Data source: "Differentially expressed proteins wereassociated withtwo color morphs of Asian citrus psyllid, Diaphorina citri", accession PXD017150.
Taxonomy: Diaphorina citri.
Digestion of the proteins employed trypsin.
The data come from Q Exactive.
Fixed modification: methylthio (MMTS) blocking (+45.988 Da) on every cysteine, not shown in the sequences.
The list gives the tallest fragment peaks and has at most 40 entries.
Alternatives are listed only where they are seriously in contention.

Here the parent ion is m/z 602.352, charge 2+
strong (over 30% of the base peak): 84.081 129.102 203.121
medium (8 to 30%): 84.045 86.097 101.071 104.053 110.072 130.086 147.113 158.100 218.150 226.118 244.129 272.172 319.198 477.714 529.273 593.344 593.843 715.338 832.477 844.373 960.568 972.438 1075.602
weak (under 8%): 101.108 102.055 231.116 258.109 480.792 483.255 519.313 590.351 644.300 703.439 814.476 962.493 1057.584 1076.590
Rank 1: KDKEIASLTAK
Confidence: 0.99
Also possible: none close
Modifications: none
Molecular formula: C52H94N14O18
Intensity explained: 64%
Peak identities:
129.102 → y1-18
84.081 → imm(K-17)
86.097 → imm(L/I)
147.113 → y1
84.045 → imm(E-18)
130.086 → y1-17
593.843 → prec-17(2+)
593.344 → prec-18(2+)
1075.602 → y10
226.118 → b2-18
218.150 → y2
832.477 → y8
244.129 → b2
960.568 → y9
319.198 → y3
101.108 → a1
703.439 → y7
102.055 → imm(E)
590.351 → y6
480.792 → y9(2+)
519.313 → y5
483.255 → b4-18
1057.584 → b10